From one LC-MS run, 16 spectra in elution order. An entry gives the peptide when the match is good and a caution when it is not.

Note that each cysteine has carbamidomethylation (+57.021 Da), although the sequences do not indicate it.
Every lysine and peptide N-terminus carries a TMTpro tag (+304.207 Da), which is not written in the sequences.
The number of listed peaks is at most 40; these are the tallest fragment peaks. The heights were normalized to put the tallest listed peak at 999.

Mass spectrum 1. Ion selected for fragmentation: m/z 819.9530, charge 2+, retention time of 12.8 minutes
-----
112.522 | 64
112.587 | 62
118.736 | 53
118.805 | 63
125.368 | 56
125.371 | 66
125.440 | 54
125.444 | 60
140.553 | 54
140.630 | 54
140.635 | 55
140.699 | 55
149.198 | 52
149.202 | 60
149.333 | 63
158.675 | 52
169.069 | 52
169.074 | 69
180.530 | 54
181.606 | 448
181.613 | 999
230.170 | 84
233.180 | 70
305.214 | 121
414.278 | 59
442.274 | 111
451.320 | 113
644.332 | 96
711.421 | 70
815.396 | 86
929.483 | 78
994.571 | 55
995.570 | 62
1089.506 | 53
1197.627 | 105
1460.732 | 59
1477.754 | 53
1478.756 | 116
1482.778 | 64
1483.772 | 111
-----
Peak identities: 305.214 whole tag; 414.278 a1; 442.274 b1; 451.320 y1; 644.332 b3; 815.396 b5; 994.571 y6; 995.570 y6 13C
Peptide: HSDGNLCVK picked at isotope +1 [weak]

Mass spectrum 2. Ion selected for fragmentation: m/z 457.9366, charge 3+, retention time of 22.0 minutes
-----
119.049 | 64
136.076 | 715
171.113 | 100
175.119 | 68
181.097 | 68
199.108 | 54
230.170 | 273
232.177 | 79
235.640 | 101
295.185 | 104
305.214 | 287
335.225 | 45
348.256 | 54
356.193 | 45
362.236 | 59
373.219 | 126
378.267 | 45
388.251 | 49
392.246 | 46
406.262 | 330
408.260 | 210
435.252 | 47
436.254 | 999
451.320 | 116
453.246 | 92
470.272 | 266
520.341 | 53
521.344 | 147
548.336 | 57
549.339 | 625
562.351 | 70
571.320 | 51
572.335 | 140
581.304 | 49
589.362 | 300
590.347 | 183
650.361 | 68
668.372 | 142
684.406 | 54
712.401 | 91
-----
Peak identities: 175.119 y1; 235.640 y4++; 305.214 whole tag; 356.193 y3-NH3; 373.219 y3; 378.267 a1; 406.262 b1; 453.246 y4-NH3; 470.272 y4; 562.351 a3; 571.320 y5; 572.335 b3-H2O; 590.347 b3; 650.361 y6-H2O; 668.372 y6
Peptide: TPSLPTPPTR picked at isotope +1 [very strong]
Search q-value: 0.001

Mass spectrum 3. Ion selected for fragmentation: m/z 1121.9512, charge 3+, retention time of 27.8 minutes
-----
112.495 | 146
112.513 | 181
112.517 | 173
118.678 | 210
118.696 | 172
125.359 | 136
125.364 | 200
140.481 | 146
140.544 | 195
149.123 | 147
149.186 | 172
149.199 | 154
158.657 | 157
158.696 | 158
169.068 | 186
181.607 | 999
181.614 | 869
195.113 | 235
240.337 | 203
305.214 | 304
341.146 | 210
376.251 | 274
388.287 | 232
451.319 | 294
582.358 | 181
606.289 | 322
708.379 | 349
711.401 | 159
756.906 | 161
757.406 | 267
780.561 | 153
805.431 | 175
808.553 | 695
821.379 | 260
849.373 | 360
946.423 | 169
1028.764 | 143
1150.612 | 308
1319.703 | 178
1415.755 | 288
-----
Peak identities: 305.214 whole tag; 341.146 internal PQD; 376.251 b1; 451.319 y1; 582.358 y2; 606.289 internal PPAPQD; 708.379 y10++; 711.401 y3; 756.906 y11++; 757.406 y11++ 13C; 780.561 a2; 805.431 y12++; 808.553 b2; 1150.612 y7; 1415.755 y10
Peptide: AKPPPGGGEQEPPPPPAPQDVEMK picked at isotope +1 [strong]
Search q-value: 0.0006

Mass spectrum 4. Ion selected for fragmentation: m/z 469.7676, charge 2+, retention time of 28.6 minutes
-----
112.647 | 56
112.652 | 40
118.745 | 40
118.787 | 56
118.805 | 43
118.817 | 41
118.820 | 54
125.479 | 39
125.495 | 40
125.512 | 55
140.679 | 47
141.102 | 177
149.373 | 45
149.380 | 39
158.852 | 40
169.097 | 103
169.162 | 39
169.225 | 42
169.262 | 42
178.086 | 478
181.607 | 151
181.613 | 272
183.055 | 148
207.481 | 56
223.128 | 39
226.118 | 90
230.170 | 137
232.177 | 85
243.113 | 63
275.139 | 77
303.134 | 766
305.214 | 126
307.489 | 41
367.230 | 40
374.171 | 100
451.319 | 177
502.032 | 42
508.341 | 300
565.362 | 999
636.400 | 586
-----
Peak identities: no assignments
Peptide: no reliable match

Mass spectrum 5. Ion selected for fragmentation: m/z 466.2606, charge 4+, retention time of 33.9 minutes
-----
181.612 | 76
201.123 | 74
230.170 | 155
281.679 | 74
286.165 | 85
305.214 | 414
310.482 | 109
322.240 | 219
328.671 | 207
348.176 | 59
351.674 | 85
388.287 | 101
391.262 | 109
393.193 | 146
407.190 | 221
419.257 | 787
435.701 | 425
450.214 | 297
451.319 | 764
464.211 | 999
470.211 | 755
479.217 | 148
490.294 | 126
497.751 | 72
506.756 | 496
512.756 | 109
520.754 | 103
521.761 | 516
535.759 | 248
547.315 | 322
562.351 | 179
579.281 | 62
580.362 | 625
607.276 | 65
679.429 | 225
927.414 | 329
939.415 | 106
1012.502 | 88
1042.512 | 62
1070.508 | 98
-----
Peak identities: 281.679 y2-H2O++; 305.214 whole tag; 391.262 a1; 419.257 b1; 451.319 y1; 490.294 b2; 547.315 b3; 562.351 y2-H2O; 580.362 y2; 679.429 y3; 939.415 b7-H2O; 1042.512 a8; 1070.508 b8
Peptide: NAGVEGSLIVEK with a calcium ion in place of two protons (+37.947 Da); the site is not settled [strong]

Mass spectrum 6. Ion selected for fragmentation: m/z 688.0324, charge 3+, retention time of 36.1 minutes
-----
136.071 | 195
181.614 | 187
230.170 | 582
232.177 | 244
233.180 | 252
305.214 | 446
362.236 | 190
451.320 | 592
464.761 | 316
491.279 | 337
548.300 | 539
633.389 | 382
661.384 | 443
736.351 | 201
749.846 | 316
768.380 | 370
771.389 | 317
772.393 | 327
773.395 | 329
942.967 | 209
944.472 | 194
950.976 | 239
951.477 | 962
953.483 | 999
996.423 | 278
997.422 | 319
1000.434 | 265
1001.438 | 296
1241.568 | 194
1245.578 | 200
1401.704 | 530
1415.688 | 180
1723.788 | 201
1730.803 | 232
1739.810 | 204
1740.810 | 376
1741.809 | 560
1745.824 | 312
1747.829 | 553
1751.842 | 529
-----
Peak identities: 305.214 whole tag; 362.236 b1; 451.320 y1; 491.279 b2; 548.300 b3; 633.389 a4; 661.384 b4; 1401.704 y9
Peptide: GEGLPNFDNNNIK with a sodium ion in place of a proton (+21.982 Da) (unlocalised) [weak]

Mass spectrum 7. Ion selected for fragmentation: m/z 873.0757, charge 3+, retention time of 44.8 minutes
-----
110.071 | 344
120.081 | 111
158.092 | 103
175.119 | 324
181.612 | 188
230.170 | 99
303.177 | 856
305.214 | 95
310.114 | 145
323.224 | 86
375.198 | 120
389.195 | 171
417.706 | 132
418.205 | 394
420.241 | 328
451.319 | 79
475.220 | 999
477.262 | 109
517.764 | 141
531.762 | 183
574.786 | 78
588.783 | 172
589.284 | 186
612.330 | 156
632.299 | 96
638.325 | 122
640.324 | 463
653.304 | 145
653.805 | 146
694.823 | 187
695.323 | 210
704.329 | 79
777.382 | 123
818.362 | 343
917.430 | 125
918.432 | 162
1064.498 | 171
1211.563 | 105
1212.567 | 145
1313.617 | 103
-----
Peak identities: 110.071 immonium H; 120.081 immonium F; 158.092 y1-NH3; 175.119 y1; 303.177 y3; 305.214 whole tag; 310.114 internal HGD; 389.195 b4++; 417.706 b5++; 418.205 y4; 420.241 b1; 475.220 b6++; 477.262 b2; 531.762 b7++; 588.783 b8++; 589.284 b8++ 13C; 612.330 a3; 632.299 y6; 640.324 b3; 653.304 b9++; 653.805 b9++ 13C; 694.823 b10-H2O++; 695.323 b10-H2O++ 13C; 777.382 b4; 818.362 y8; 917.430 y9; 1064.498 y10; 1211.563 y11; 1212.567 y11 13C
Peptide: N[+0.9840]GYHGDLNETFFVGEVDDGAR [very strong]
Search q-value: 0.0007

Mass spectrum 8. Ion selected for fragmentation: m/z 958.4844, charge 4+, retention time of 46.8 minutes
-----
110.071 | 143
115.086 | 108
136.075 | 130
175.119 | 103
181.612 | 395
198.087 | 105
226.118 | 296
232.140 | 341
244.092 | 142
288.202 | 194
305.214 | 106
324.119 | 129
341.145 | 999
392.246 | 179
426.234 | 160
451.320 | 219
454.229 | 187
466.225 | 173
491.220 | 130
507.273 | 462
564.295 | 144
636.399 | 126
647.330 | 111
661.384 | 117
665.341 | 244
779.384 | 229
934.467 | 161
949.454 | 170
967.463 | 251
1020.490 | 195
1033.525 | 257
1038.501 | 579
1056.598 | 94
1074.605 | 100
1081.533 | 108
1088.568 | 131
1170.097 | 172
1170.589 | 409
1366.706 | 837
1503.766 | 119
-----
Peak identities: 110.071 immonium H; 136.075 immonium Y; 175.119 y1; 226.118 internal PQ; 232.140 y2; 244.092 internal QD; 305.214 whole tag; 341.145 internal PQD; 392.246 b1; 454.229 internal PQDI; 491.220 y5; 507.273 b2; 564.295 b3; 647.330 b4-H2O; 665.341 b4; 779.384 b5; 949.454 b7-H2O; 967.463 b7; 1020.490 b8-H2O; 1033.525 y11; 1038.501 b8; 1088.568 y22++; 1170.097 y23++; 1170.589 y12; 1366.706 y14; 1503.766 y15
Peptide: SN[+0.9840]GTNTSAPQDIYAVNGIAFHPVHGTLATVGSDGR picked at isotope +1 [strong]

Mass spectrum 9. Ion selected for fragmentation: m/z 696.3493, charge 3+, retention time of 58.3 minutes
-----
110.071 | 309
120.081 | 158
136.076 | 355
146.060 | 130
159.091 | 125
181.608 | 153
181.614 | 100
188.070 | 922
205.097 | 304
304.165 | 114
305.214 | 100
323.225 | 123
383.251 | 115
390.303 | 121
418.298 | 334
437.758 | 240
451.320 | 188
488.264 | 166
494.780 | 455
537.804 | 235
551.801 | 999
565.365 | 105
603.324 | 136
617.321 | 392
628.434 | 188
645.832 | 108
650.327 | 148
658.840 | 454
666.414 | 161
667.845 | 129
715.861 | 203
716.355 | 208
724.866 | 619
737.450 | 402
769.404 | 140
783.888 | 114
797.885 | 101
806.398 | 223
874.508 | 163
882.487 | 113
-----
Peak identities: 110.071 immonium H; 120.081 immonium F; 136.076 immonium Y; 159.091 immonium W; 205.097 y1; 304.165 y2; 305.214 whole tag; 390.303 a1; 418.298 b1; 437.758 b5++; 494.780 b6++; 551.801 b7++; 565.365 b2; 617.321 b8++; 658.840 b9-H2O++; 666.414 b3; 667.845 b9++; 715.861 b10-H2O++; 716.355 b10-NH3++; 724.866 b10++; 737.450 b4; 797.885 b11-NH3++; 806.398 b11++; 874.508 b5
Peptide: LFTAHNNMTNYATVW [very strong]
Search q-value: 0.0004

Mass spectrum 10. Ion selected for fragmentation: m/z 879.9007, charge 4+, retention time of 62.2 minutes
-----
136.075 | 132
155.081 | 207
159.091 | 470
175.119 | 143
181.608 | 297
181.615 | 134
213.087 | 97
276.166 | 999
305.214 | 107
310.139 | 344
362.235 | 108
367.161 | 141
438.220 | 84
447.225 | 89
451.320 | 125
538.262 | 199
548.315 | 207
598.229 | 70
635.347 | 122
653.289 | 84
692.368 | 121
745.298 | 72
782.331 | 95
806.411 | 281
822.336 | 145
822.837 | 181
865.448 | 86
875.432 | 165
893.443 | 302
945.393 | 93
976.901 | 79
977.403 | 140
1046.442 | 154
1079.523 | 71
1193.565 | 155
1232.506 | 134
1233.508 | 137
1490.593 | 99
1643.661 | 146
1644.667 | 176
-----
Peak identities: 136.075 immonium Y; 155.081 internal GP; 159.091 immonium W; 175.119 y1; 213.087 internal PD; 276.166 y2; 305.214 whole tag; 310.139 internal PPD; 362.235 b1; 367.161 internal GPPD; 538.262 y4; 548.315 b2; 598.229 internal PGPCGE; 635.347 b3; 653.289 y5; 692.368 b4; 745.298 y12++; 782.331 y6; 806.411 b5; 822.336 y14++; 822.837 y14++ 13C; 865.448 a6; 875.432 b6-H2O; 893.443 b6; 945.393 y7; 976.901 y17++; 977.403 y17++ 13C; 1046.442 y8; 1079.523 b7; 1193.565 b9; 1232.506 y10; 1233.508 y10 13C; 1643.661 y14; 1644.667 y14 13C
Peptide: GWSGNSWGGISLGPPDPGPCGETYEDFDTR picked at isotope +1 [very strong]
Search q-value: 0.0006

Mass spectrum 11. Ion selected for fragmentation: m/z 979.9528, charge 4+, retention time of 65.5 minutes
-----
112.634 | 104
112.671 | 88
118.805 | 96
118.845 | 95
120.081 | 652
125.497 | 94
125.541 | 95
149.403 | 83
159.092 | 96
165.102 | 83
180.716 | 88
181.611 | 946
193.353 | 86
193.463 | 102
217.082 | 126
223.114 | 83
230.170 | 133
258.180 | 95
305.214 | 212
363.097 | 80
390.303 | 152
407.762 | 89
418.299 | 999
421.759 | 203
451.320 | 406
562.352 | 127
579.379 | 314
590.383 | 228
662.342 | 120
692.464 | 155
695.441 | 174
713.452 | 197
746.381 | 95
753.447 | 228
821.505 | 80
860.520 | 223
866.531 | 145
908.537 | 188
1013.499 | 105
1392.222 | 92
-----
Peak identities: 120.081 immonium F; 217.082 internal DT; 305.214 whole tag; 363.097 internal CSD; 390.303 a1; 418.299 b1; 451.320 y1; 562.352 y2-NH3; 579.379 y2; 692.464 y3; 695.441 b4-H2O; 713.452 b4; 821.505 y4; 860.520 b5; 908.537 y5
Peptide: LPPTFFCGVCSDTDEDN[+0.9840]GNGEDFQSELQK picked at isotope +1 [weak]; LPPTFFCGVCSDTDEDNGN[+0.9840]GEDFQSELQK picked at isotope +1 [weak]

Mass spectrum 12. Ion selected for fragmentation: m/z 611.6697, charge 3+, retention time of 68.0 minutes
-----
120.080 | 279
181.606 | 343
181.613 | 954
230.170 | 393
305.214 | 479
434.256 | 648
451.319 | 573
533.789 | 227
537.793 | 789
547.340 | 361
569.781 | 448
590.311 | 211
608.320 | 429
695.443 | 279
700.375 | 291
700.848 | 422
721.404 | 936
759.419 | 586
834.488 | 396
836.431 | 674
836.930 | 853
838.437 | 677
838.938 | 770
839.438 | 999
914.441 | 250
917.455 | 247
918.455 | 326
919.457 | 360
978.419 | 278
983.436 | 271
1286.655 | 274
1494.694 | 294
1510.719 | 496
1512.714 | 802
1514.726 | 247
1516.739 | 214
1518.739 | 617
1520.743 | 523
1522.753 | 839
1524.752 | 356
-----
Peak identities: 305.214 whole tag; 434.256 b1; 451.319 y1; 537.793 y6++; 547.340 b2; 695.443 y3; 700.375 y9++; 759.419 b4; 1286.655 y8
Peptide: ELPDLEDLMK, carrying a sodium ion in place of a proton (+21.982 Da) at an undetermined site [strong]

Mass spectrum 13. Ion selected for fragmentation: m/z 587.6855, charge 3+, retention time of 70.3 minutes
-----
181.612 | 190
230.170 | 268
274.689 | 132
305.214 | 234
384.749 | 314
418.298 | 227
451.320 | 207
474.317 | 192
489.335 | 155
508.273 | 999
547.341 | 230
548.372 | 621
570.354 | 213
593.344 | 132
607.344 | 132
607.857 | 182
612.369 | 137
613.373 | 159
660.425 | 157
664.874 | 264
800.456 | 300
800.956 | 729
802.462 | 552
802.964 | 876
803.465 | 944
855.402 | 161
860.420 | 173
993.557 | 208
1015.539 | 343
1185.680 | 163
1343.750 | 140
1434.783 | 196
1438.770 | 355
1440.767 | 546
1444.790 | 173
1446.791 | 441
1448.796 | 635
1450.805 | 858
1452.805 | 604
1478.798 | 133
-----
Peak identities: 274.689 y2++; 305.214 whole tag; 418.298 b1; 451.320 y1; 547.341 b2; 548.372 y2; 607.857 y8++; 660.425 b3; 1015.539 b6; 1343.750 y9
Peptide: IELFADVVPK plus a sodium ion in place of a proton (+21.982 Da), site not determined [strong]

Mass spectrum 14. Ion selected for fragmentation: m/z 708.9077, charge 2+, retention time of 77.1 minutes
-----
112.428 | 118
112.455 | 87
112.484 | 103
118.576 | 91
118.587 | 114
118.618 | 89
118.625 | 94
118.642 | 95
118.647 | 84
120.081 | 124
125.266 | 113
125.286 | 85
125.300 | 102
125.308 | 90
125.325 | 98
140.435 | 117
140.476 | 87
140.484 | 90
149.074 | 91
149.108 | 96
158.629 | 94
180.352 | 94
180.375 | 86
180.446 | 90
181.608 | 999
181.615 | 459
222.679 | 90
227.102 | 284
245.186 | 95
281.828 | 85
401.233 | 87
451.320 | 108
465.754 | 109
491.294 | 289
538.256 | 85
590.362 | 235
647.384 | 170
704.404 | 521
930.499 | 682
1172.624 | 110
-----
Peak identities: 245.186 y2; 491.294 b1; 590.362 b2; 647.384 b3; 704.404 b4; 930.499 b6; 1172.624 b8
Peptide: WVGGPEIELI [very strong]
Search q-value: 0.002

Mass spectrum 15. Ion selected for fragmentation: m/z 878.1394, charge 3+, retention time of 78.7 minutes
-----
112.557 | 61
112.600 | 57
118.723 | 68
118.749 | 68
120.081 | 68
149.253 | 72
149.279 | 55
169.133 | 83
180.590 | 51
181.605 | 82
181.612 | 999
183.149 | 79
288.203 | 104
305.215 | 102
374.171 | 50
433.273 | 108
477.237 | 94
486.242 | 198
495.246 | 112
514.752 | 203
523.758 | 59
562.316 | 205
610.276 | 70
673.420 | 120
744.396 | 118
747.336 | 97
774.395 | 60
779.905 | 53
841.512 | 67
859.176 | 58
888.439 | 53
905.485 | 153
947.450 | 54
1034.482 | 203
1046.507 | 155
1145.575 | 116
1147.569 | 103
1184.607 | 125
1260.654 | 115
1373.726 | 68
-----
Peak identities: 120.081 immonium F; 305.215 whole tag; 374.171 y5++; 433.273 b1; 562.316 b2; 610.276 y4; 747.336 y5; 774.395 b4; 888.439 b5; 947.450 y7; 1034.482 y8; 1046.507 b7; 1145.575 b8; 1147.569 y9; 1260.654 y10; 1373.726 y11
Peptide: QEPDNTGVLLLLSSIHFQCR picked at isotope +1 [very strong]
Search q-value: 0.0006

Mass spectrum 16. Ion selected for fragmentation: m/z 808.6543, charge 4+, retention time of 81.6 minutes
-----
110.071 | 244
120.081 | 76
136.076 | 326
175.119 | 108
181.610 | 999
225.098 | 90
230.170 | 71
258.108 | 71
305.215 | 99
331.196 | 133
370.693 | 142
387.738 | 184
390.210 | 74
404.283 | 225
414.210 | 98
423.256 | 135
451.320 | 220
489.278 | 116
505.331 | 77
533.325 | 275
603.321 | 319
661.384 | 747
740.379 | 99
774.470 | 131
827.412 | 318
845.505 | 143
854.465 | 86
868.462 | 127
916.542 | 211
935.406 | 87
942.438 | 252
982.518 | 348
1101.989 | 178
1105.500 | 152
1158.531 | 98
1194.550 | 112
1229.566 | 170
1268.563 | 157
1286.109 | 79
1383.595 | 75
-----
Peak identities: 110.071 immonium H; 136.076 immonium Y; 175.119 y1; 225.098 internal SH; 258.108 internal EQ; 305.215 whole tag; 370.693 y6++; 390.210 y3; 404.283 b1; 414.210 y7++; 489.278 y4; 505.331 a2; 533.325 b2; 603.321 y5; 661.384 b3; 740.379 y6; 774.470 b4; 827.412 y7; 845.505 b5; 916.542 b6; 942.438 y8; 1101.989 y18++; 1105.500 y9; 1158.531 y19++; 1229.566 y21++; 1268.563 y10; 1286.109 y22++; 1383.595 y11
Peptide: VEQIAAIAQELNELDYYDSHNVNTR and a sodium ion in place of a proton (+21.982 Da), position not fixed by the fragments [strong]

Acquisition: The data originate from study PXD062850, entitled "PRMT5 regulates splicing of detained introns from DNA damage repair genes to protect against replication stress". Sample species: Homo sapiens. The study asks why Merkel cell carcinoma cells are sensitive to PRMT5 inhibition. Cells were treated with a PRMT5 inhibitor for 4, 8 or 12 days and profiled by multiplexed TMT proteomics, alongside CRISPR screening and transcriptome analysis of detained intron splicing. The sample: material: Merkel cell carcinoma cells. Digestion protease: trypsin. MS instrument: Orbitrap Eclipse | fragmentation: HCD.